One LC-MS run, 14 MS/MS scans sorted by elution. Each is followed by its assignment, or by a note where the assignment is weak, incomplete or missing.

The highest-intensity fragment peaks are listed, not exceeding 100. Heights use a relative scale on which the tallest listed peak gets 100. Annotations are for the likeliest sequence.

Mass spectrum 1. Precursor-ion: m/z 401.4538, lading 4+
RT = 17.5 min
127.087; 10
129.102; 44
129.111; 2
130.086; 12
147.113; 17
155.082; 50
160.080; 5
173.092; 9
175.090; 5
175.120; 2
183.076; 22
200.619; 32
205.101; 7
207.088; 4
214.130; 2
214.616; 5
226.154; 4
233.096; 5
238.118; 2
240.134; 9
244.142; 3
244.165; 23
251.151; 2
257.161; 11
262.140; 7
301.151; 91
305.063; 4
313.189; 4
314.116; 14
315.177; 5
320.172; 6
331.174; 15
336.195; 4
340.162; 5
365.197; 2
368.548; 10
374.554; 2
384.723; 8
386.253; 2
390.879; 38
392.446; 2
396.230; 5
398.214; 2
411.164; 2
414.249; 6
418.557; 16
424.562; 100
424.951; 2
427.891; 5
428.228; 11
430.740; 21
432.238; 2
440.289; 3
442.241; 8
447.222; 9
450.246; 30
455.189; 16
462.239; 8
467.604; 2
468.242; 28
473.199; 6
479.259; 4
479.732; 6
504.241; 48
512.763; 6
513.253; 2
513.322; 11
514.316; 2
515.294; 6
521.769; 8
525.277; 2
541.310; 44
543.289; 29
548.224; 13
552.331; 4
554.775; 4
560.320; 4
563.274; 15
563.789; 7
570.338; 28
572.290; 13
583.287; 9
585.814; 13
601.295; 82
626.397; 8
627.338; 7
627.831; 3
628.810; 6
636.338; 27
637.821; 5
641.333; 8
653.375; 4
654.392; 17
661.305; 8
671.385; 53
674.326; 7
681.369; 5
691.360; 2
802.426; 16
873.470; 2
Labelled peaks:
- int(PG-CO), 127.09
- y1-H2O, 129.10
- y1-NH3, 130.09
- y1, 147.11
- int(PG), 155.08
- a2, 173.09
- b2-H2O, 183.08
- int(MT-CO), 205.10
- int(GR), 214.13
- int(KP), 226.15
- int(MT), 233.10
- y2, 262.14
- y6^2, 301.15
- b3-H2O, 314.12
- int(TGR), 315.18
- int(PGGQ), 340.16
- y7^2, 365.20
- y11^3, 390.88
- int(TGRV), 414.25
- y12^3, 424.56
- int(GRVE), 442.24
- y4, 447.22
- int(PGGQD), 455.19
- y13^3, 468.24
- y5, 504.24
- y6-H2O, 583.29
- y11^2, 585.81
- y6, 601.30
- y12-H2O^2, 627.34
- y12-NH3^2, 627.83
- y12^2, 636.34
Possible peptides:
1. EAMTGRVEKPGGQDK (very strong)
Mods: none
Protein's organism: Homo sapiens

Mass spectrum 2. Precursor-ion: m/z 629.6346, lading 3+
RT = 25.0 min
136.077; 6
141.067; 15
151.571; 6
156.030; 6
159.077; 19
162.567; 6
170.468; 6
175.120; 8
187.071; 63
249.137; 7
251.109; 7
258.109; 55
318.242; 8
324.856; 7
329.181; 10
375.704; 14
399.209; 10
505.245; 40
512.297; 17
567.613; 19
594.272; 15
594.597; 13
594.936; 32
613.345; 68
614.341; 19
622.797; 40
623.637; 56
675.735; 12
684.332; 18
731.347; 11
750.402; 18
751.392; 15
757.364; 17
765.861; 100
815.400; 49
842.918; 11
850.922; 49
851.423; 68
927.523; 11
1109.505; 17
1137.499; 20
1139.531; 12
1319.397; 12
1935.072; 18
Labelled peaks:
- Imm-Y, 136.08
- a2, 159.08
- y1, 175.12
- b2, 187.07
- b3, 258.11
- y6^2, 375.70
- y3, 399.21
- y8^2, 505.25
- y4, 512.30
- y14^3, 567.61
- y5, 613.35
- parent-H2O^3, 623.64
- y11^2, 684.33
- y6, 750.40
- y12-NH3^2, 757.36
- y12^2, 765.86
- y13^2, 815.40
- y14^2, 850.92
- y14^2+i, 851.42
- a10, 1109.51
- b10, 1137.50
Possible peptides:
1. GEAVYSRDC[Carbamidomethyl]VHTLHSR (very strong)
Mods: carbamidomethylation on C9
Protein's organism: Homo sapiens

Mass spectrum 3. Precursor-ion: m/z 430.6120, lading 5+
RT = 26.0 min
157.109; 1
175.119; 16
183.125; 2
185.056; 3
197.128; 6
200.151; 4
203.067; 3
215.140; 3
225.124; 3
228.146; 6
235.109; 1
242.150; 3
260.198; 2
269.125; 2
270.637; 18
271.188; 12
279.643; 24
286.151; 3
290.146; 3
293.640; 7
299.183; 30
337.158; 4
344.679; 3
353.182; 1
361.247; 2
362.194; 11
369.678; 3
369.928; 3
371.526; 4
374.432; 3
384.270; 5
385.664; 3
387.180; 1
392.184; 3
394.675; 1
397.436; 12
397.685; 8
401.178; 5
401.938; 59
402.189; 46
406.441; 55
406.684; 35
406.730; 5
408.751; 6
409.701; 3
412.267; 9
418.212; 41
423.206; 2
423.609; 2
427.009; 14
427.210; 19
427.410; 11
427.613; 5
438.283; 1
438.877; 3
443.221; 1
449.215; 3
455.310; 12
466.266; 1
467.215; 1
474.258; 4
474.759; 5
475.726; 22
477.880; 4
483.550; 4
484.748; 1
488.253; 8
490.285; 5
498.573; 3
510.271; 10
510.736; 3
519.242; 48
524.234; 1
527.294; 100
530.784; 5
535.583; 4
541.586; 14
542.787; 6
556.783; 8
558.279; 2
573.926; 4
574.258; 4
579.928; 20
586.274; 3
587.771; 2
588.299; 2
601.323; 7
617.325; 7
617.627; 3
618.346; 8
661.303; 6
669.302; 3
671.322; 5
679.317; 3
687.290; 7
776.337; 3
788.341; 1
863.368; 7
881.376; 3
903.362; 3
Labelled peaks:
- y1-H2O, 157.11
- y1, 175.12
- int(SD-H2O), 185.06
- a2, 200.15
- int(SD), 203.07
- b2, 228.15
- a3, 271.19
- int(ER), 286.15
- y2, 290.15
- b3, 299.18
- y5^2, 344.68
- b9^3, 371.53
- a4, 384.27
- y9^3, 392.18
- y3-NH3, 401.18
- y6-NH3^2, 409.70
- b4, 412.27
- parent-H2O^5, 427.01
- parent-NH3^5, 427.21
- parent-NH3^5+i, 427.41
- parent-NH3^5+2i, 427.61
- b11^3, 438.88
- int(ERY), 449.22
- y7-NH3^2, 467.22
- y7^2, 475.73
- b8^2, 488.25
- y11^3, 498.57
- b5-NH3, 510.27
- y8^2, 519.24
- b5, 527.29
- y12^3, 541.59
- b9^2, 556.78
- y13^3, 579.93
- int(ERYH), 586.27
- y9^2, 587.77
- y14^3, 617.63
- y10^2, 669.30
- y5-NH3, 671.32
Possible peptides:
1. RAALDERYHSDFNRQDR (very strong)
Mods: none
Protein's organism: Homo sapiens

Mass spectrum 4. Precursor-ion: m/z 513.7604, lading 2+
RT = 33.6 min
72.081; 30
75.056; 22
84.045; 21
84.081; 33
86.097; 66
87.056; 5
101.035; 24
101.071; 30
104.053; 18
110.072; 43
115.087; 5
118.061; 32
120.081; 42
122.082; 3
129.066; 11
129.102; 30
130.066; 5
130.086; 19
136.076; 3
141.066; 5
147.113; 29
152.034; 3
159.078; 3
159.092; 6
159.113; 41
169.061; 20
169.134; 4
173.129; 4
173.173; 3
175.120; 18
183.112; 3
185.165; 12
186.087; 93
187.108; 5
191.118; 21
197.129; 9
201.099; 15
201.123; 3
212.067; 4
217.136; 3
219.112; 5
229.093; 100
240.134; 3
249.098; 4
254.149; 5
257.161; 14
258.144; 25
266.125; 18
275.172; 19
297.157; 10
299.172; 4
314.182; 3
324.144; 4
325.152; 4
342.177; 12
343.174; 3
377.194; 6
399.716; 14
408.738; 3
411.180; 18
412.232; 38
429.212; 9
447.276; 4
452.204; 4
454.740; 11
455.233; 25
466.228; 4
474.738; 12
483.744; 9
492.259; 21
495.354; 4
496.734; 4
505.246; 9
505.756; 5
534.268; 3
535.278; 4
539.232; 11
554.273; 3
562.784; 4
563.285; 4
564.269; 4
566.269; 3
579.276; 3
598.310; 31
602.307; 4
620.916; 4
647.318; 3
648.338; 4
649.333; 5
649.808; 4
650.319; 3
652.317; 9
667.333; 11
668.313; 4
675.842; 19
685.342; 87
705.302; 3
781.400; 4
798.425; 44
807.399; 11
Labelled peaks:
- Imm-Q-NH3, 84.05
- Imm-K-NH3, 84.08
- Imm-L/I, 86.10
- b1, 101.04
- Imm-Q, 101.07
- Imm-H, 110.07
- y1-H2O, 129.10
- y1-NH3, 130.09
- y1, 147.11
- Imm-W, 159.09
- int(LS-CO), 173.13
- int(LS-H2O), 183.11
- a2, 201.10
- int(LS), 201.12
- b2-NH3, 212.07
- b2, 229.09
- y2-H2O, 257.16
- y2-NH3, 258.14
- int(HQ), 266.13
- y2, 275.17
- a3, 314.18
- int(WH), 324.14
- b3-NH3, 325.15
- b3, 342.18
- y5^2, 343.17
- y6^2, 399.72
- int(SWH), 411.18
- y3, 412.23
- b4, 429.21
- int(WHQ), 452.20
- y7-H2O^2, 454.74
- y7-NH3^2, 455.23
- parent-NH3^2, 505.25
- int(SWHQ), 539.23
- y4, 598.31
- y5-H2O, 667.33
- y5-NH3, 668.31
- y5, 685.34
- y6-NH3, 781.40
- y6, 798.43
Possible peptides:
1. [Carbamyl]-GQLSWHQK (very strong)
Mods: carbamylation on the N-terminus
Protein's organism: Homo sapiens

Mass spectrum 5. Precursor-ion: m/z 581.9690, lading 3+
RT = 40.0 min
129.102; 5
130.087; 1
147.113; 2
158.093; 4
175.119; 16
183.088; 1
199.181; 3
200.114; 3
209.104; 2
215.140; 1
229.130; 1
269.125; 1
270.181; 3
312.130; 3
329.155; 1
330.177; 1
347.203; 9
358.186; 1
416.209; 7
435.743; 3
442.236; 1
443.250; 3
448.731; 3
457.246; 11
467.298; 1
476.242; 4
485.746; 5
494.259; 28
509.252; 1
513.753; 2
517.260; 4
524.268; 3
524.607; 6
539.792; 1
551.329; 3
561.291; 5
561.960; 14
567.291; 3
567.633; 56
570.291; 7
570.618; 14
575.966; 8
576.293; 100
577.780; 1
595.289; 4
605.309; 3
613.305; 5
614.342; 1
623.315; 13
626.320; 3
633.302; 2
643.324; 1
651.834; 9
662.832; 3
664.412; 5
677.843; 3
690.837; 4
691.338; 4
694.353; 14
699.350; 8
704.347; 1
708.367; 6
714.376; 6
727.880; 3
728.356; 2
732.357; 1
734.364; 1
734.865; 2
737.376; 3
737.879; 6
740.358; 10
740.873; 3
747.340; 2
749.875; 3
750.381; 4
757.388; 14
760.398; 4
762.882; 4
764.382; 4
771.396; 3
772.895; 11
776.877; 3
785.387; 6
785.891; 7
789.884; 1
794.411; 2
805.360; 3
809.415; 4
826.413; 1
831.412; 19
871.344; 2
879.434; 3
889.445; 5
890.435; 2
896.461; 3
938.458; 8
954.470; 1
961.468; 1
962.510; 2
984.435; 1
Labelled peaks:
- y1-NH3, 158.09
- y1, 175.12
- b1, 200.11
- int(HA), 209.10
- y2-NH3, 229.13
- b2-NH3, 312.13
- b2, 329.16
- y3-NH3, 330.18
- y3, 347.20
- y7^2, 416.21
- b3, 442.24
- int(EILS), 443.25
- b7-NH3^2, 448.73
- b7^2, 457.25
- y4, 476.24
- y8-NH3^2, 485.75
- y8^2, 494.26
- b8-NH3^2, 517.26
- b9^2, 561.29
- parent-H2O^3, 575.97
- parent-NH3^3, 576.29
- y10^2, 595.29
- y5-H2O, 605.31
- y5, 623.32
- b10-NH3^2, 626.32
- y11-NH3^2, 643.32
- y11^2, 651.83
- b11-NH3^2, 690.84
- b11-NH3^2+i, 691.34
- y6, 694.35
- b11^2, 699.35
- y12^2, 708.37
- b6-NH3, 740.36
- b12-H2O^2, 740.87
- b12^2, 749.88
- b12^2+i, 750.38
- b6, 757.39
- y13-NH3^2, 764.38
- y13^2, 772.90
- b13-NH3^2, 776.88
- b13^2, 785.39
- b13^2+i, 785.89
- y7, 831.41
- b7-NH3, 896.46
Possible peptides:
1. [Carbamyl]-REILSDRHAFETAR (very strong)
Mods: carbamylation on the N-terminus
Protein's organism: Homo sapiens

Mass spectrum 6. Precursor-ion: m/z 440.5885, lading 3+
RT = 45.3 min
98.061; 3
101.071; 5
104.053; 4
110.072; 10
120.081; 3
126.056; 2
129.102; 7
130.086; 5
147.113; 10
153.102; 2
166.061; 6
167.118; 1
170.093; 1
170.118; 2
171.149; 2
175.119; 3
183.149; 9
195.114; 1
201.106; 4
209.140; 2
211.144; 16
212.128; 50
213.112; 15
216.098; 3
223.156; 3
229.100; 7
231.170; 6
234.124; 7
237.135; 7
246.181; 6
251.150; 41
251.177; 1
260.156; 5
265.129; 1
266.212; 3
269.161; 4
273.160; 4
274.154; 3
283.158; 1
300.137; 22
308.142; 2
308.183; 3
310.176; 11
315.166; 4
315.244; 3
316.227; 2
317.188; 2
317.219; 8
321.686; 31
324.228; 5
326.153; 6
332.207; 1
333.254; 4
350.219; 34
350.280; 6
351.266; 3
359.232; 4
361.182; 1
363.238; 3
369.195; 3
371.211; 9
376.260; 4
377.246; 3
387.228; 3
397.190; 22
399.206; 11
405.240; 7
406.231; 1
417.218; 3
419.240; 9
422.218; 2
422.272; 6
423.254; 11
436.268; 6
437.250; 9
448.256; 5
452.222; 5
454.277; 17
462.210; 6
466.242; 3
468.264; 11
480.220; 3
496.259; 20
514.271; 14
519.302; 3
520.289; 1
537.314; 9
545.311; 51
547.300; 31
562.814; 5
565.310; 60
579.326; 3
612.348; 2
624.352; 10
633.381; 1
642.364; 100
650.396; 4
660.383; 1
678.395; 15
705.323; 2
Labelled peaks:
- Imm-Q, 101.07
- Imm-M, 104.05
- Imm-H, 110.07
- y1-H2O, 129.10
- y1-NH3, 130.09
- y1, 147.11
- int(PP-CO), 167.12
- int(IP-CO), 183.15
- int(PP), 195.11
- int(PM-CO), 201.11
- int(HV-CO), 209.14
- int(IP), 211.14
- int(SQ), 216.10
- a2, 223.16
- int(PM), 229.10
- int(HV), 237.14
- y2, 246.18
- b2, 251.15
- y5^2, 273.16
- b5-H2O^2, 274.15
- b5^2, 283.16
- int(PMA), 300.14
- int(VSQ), 315.17
- y3, 317.22
- y6^2, 321.69
- int(PPM), 326.15
- b3-H2O, 332.21
- b3, 350.22
- int(PPMA), 397.19
- int(PMAV), 399.21
- b4-H2O, 419.24
- b4, 437.25
- y4, 448.26
- int(HVSQ), 452.22
- int(PPMAV), 496.26
- a5, 537.31
- y5, 545.31
- b5-H2O, 547.30
- b5, 565.31
- y6, 642.36
- a6, 650.40
- b6-H2O, 660.38
- b6, 678.40
Possible peptides:
1. LHVSQIPPMAVK (very strong)
Mods: none
Protein's organism: Homo sapiens

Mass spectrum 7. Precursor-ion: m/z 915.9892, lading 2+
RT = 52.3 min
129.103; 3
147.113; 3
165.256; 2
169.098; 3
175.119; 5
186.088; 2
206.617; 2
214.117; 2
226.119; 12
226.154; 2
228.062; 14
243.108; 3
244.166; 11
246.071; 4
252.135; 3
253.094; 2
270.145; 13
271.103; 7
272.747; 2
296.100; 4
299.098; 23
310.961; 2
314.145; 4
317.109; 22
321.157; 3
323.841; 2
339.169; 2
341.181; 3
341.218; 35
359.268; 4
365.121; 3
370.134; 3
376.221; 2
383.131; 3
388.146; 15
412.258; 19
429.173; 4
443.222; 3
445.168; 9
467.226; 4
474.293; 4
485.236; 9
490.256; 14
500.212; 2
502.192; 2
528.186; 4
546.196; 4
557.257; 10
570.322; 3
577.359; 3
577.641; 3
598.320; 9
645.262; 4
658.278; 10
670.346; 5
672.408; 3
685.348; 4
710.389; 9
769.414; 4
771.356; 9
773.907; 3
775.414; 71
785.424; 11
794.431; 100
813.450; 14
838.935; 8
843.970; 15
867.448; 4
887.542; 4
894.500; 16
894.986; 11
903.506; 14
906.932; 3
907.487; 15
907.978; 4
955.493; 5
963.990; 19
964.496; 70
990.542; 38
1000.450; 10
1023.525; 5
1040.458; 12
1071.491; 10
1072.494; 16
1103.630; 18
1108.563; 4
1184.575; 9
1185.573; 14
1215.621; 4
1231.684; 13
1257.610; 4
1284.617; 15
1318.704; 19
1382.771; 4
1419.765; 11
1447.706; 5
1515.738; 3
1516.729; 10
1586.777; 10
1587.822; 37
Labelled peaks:
- y1, 175.12
- b2-H2O, 226.12
- int(PAT-H2O), 252.14
- int(PAT), 270.15
- b3, 341.18
- int(PATSQ), 485.24
- int(PATSQL), 598.32
- y13^2, 710.39
- y7, 775.41
- y15-H2O^2, 785.42
- y15^2, 794.43
- y16^2, 843.97
- y8, 903.51
- parent-NH3^2, 907.49
- y9, 990.54
- y10, 1103.63
- y11, 1231.68
- y12, 1318.70
- y13, 1419.77
Possible peptides:
1. [Carbamyl]-TVPATSQLSKPGTTMLR (very strong)
Mods: carbamylation on the N-terminus
Protein's organism: Homo sapiens

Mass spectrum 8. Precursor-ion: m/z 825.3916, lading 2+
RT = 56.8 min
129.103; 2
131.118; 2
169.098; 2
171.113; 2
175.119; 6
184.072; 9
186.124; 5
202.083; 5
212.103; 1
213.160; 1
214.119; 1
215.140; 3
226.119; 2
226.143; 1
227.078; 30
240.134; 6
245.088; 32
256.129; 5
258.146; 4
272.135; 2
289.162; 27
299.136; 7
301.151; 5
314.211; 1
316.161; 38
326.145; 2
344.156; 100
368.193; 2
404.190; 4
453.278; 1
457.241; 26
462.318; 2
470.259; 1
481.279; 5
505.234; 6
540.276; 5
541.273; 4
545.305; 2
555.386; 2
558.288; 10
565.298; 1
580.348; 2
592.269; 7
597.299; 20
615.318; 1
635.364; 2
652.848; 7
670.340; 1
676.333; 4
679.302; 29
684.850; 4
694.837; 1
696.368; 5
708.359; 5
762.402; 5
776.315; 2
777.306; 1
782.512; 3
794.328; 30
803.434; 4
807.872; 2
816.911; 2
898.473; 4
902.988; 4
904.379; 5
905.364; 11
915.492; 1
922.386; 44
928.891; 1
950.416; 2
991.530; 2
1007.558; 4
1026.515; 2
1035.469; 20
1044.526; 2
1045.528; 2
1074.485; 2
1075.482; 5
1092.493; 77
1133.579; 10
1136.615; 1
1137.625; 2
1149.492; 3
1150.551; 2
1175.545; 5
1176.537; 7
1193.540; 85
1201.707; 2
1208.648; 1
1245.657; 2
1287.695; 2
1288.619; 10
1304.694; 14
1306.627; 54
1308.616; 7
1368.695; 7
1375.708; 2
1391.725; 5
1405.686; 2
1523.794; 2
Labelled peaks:
- int(GL), 171.11
- y1, 175.12
- int(NV-CO), 186.12
- int(VL), 213.16
- int(NV), 214.12
- int(LT), 215.14
- b2-H2O, 227.08
- b2, 245.09
- y2-NH3, 272.14
- y2, 289.16
- a3, 316.16
- b3-H2O, 326.15
- b3, 344.16
- y3, 404.19
- b4, 457.24
- y4, 505.23
- b5-H2O, 540.28
- b5, 558.29
- y5, 592.27
- b6-H2O, 597.30
- y6, 679.30
- y13-NH3^2, 694.84
- y7-H2O, 776.32
- y7-NH3, 777.31
- y7, 794.33
- y8-H2O, 904.38
- y8-NH3, 905.36
- y8, 922.39
- y9, 1035.47
- y10-H2O, 1074.49
- y10, 1092.49
- y11, 1193.54
- y12-H2O, 1288.62
- y12, 1306.63
- y13, 1405.69
Possible peptides:
1. [Carbamyl]-SNVLTGLQDSSTDNR (very strong)
Mods: carbamylation on the N-terminus
Protein's organism: Homo sapiens

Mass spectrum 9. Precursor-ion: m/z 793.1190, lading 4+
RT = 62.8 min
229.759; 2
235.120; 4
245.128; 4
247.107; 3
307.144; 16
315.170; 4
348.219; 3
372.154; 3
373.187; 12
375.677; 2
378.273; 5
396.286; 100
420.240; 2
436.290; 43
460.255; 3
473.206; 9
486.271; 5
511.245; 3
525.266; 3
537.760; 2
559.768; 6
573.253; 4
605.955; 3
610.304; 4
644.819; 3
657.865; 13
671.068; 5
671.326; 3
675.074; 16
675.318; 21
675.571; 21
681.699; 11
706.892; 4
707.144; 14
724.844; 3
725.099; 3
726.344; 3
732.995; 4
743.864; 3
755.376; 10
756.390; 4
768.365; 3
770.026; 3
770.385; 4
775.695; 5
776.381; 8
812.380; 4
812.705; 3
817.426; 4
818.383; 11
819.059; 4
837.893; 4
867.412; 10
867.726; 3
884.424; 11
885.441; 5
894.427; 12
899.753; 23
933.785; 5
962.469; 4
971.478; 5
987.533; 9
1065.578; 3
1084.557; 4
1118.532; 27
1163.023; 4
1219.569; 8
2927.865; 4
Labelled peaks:
- a2, 247.11
- y2, 307.14
- b3, 372.15
- int(PFQ), 373.19
- b4, 473.21
- int(PFQL), 486.27
- y8^2, 511.25
- y9^2, 559.77
- y10^2, 610.30
- y6, 755.38
- y19^3, 775.70
- y20^3, 818.38
- y21^3, 867.41
- y7, 884.42
- y22^3, 899.75
- y16^2, 962.47
- y9, 1118.53
- y19^2, 1163.02
- y10, 1219.57
Possible peptides:
1. [Gln->pyro-Glu]-QYPTPFQLQC[Carbamidomethyl]HIESTHTPHEFSTIC[Carbamidomethyl]K (strong)
Mods: cyclisation to pyroglutamate on the N-terminus, carbamidomethylation on C10 and carbamidomethylation on C25
Protein's organism: Homo sapiens

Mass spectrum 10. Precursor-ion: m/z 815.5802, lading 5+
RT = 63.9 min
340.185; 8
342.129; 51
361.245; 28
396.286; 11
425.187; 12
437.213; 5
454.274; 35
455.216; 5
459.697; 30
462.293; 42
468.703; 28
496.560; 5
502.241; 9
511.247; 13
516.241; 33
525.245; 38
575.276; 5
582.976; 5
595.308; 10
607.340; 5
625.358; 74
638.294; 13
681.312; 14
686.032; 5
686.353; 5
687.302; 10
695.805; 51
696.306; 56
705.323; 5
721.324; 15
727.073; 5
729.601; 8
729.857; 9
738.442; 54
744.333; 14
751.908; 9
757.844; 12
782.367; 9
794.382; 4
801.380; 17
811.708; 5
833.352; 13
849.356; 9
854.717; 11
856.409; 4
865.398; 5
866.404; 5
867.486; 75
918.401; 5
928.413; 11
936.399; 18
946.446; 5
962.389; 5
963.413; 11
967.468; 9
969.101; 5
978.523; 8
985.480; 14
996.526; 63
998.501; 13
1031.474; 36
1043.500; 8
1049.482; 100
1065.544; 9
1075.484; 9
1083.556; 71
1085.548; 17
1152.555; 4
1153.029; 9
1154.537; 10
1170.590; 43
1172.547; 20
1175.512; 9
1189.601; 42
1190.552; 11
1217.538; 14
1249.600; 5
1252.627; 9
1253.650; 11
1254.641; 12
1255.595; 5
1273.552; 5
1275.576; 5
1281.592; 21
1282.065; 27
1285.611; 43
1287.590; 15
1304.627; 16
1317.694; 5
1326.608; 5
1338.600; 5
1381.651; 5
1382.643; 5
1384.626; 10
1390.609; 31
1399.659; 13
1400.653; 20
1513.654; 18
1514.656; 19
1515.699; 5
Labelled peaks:
- int(LPE), 340.19
- int(PED), 342.13
- y3, 361.25
- b7^2, 425.19
- b4, 437.21
- int(LPED), 455.22
- b8-H2O^2, 459.70
- y4, 462.29
- b8^2, 468.70
- b13^3, 496.56
- b9-H2O^2, 516.24
- b9^2, 525.25
- y5-H2O, 607.34
- y5, 625.36
- b11^2, 638.29
- int(PEDPLE), 681.31
- b12^2, 695.81
- b12^2+i, 696.31
- y6, 738.44
- b13^2, 744.33
- y20^3, 782.37
- b21^3, 811.71
- b22^3, 854.72
- b15^2, 865.40
- y7, 867.49
- b8, 936.40
- y8-H2O, 978.52
- b9-CH4SO, 985.48
- y8, 996.53
- b9-H2O, 1031.47
- b9, 1049.48
- y9-H2O, 1065.54
- y9, 1083.56
- y10, 1170.59
- b11, 1275.58
- y11, 1285.61
- b12-CH4SO, 1326.61
- y12-H2O, 1381.65
- y12-NH3, 1382.64
- b12, 1390.61
- y12, 1399.66
- y12+i, 1400.65
Possible peptides:
1. AHVEHM[Oxidation]QSLPEDPLETSKEEEELNDSSEELYTTIK (very strong)
Mods: oxidation on M6
Protein's organism: Homo sapiens

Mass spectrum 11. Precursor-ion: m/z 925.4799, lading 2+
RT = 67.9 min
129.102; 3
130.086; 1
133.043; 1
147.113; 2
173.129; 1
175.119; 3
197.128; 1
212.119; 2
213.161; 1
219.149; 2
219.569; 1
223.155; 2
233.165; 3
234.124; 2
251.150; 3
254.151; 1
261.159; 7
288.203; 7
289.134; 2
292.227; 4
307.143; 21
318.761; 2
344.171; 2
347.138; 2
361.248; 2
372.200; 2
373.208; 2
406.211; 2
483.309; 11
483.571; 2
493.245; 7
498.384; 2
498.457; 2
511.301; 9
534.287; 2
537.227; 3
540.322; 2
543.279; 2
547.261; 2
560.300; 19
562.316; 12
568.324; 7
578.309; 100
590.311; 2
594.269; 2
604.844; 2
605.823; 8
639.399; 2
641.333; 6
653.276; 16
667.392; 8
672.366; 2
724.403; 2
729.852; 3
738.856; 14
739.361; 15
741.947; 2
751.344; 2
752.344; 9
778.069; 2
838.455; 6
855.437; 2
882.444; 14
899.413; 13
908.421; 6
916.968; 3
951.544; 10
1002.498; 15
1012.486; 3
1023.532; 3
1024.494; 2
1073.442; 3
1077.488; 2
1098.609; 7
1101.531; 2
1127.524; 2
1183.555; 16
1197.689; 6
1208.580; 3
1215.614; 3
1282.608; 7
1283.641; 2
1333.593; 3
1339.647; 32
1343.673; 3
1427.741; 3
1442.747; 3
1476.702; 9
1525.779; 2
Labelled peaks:
- y1-H2O, 129.10
- y1-NH3, 130.09
- Imm-C(cam), 133.04
- y1, 147.11
- int(LH-CO), 223.16
- a2, 233.17
- int(LH), 251.15
- b2, 261.16
- y2-H2O, 289.13
- y2, 307.14
- int(VC[Carbamidomethyl]S), 347.14
- y3, 406.21
- a4, 483.31
- y4, 493.25
- b4, 511.30
- b5, 568.32
- a6, 639.40
- y5, 653.28
- b6, 667.39
- b7, 724.40
- y13-H2O^2, 729.85
- y13^2, 738.86
- y13^2+i, 739.36
- y6, 752.34
- b8, 838.46
- y7, 899.41
- parent-NH3^2, 916.97
- b9, 951.54
- y8, 1012.49
- b10, 1098.61
- y10, 1183.56
- b11, 1197.69
- y11, 1282.61
- y12, 1339.65
- y13, 1476.70
- b14-H2O, 1525.78
Possible peptides:
1. FLLHGVGNIFVC[Carbamidomethyl]SVC[Carbamidomethyl]K (very strong)
Mods: carbamidomethylation on C12 and carbamidomethylation on C15
Protein's organism: Homo sapiens

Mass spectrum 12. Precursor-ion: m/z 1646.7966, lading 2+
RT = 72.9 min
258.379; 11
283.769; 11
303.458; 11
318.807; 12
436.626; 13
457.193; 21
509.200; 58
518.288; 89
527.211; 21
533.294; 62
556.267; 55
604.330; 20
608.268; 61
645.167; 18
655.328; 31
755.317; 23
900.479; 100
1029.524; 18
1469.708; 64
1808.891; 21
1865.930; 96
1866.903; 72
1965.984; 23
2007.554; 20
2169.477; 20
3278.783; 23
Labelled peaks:
- int(EPET), 457.19
- b5-NH3, 527.21
- y5, 533.29
- y6, 604.33
- int(PETEVV), 655.33
- b7-NH3, 755.32
- y9, 900.48
- y10, 1029.52
- y14, 1469.71
- y17, 1808.89
Possible peptides:
1. QQDATVEPETEVVGPELPDDLEPQAAPTSTK isolated at M+1 (weak)

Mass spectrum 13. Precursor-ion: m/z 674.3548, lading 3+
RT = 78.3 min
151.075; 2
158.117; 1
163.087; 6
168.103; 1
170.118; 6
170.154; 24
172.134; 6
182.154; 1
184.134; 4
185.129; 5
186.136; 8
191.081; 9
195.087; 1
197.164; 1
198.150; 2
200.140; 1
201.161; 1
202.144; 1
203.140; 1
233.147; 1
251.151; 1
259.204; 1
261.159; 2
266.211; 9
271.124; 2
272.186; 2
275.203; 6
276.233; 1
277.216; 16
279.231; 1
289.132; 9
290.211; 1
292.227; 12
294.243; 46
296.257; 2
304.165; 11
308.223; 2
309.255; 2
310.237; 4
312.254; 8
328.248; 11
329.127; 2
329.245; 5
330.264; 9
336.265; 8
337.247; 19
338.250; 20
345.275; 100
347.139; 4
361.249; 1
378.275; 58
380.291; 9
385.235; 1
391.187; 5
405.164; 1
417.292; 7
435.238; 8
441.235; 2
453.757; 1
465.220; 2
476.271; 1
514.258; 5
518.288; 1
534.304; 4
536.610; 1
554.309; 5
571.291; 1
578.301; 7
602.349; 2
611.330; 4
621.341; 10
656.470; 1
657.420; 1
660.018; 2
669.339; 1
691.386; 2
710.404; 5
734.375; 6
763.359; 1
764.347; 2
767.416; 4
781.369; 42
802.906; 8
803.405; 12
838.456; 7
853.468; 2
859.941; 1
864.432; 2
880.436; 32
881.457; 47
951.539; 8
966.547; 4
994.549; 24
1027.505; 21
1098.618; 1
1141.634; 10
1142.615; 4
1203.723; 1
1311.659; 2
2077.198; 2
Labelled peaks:
- a1, 163.09
- b1, 191.08
- y2, 275.20
- b2, 304.17
- int(VC[Carbamidomethyl]S-H2O), 329.13
- int(VC[Carbamidomethyl]S), 347.14
- y6^2, 391.19
- y3, 435.24
- b8^2, 441.24
- y8^2, 514.26
- y4, 534.30
- b4, 554.31
- b5, 611.33
- y5, 621.34
- b6, 710.40
- y13^2, 734.38
- y6-H2O, 763.36
- y6-NH3, 764.35
- b7, 767.42
- y6, 781.37
- y14^2, 802.91
- y14^2+i, 803.41
- a8, 853.47
- b8-NH3, 864.43
- y7, 880.44
- b8, 881.46
- a9, 966.55
- b9, 994.55
- y8, 1027.51
- y11, 1311.66
Possible peptides:
1. [Carbamyl]-FLLHGVGNIFVC[Carbamidomethyl]SVC[Carbamidomethyl]KK (very strong)
Mods: carbamylation on the N-terminus, carbamidomethylation on C12 and carbamidomethylation on C15
Protein's organism: Homo sapiens

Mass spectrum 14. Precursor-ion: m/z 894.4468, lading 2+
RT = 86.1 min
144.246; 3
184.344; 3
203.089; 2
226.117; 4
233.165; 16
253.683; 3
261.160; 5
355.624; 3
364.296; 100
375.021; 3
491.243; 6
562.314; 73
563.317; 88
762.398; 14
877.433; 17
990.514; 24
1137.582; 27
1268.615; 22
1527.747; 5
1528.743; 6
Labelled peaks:
- a2, 233.17
- b2, 261.16
- y5, 491.24
- y8, 762.40
- y9, 877.43
- y10, 990.51
- y11, 1137.58
- y12, 1268.62
- y15, 1527.75
- y15+i, 1528.74
Possible peptides:
1. LFSTAMFLDSLASAGEK (strong)
Mods: none
Protein's organism: Homo sapiens

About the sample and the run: organism=Homo sapiens. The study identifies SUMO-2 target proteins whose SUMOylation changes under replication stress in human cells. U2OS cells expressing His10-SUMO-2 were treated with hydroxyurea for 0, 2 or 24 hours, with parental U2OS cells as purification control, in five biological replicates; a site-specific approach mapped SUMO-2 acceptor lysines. Protease: trypsin. Frag. method: HCD.